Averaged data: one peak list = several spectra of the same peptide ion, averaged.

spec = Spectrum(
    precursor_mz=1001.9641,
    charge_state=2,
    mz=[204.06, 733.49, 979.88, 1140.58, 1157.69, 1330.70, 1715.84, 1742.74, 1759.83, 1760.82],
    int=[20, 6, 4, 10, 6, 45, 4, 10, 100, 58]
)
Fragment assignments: 1157.69 y(11) | 1759.83 y(16) | 733.49 b(6) | 1140.58 b(9) | 1742.74 b(16)-NH3 or y(16)-NH3 | 1760.82 y(16) isotope
Candidate sequences:
1. RSDIC[Carbamidomethyl]TIMYTSGTTGDPK	low, 55%

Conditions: The material is from Zea mays. Dissociation method: HCD. Fragment tolerance: 0.5 m/z.